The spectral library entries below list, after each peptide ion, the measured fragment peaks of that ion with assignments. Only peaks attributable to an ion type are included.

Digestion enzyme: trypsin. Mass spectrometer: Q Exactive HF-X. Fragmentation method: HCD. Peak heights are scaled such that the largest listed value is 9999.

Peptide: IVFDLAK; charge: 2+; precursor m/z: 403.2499
- 120.083; 1352 (F immonium)
- 129.104; 1149 (y_1-H2O)
- 130.088; 620 (y_1-NH3)
- 147.115; 1594 (y_1)
- 185.167; 9828 (a_2)
- 200.143; 327 (y_2-H2O)
- 201.126; 551 (y_2-NH3)
- 213.163; 2344 (b_2)
- 218.153; 2468 (y_2)
- 229.121; 253 (int(DL))
- 235.110; 218 (int(FD-CO))
- 263.106; 1106 (int(FD))
- 300.160; 522 (int(DLA))
- 331.238; 2578 (y_3)
- 362.175; 1136 (int(VFD))
- 376.191; 2151 (int(FDL))
- 446.267; 1142 (y_4)
- 475.263; 214 (b_4)
- 575.327; 141 (y_5-H2O)
- 593.337; 9999 (y_5)
- 692.407; 3945 (y_6)
Posterior probability: 99%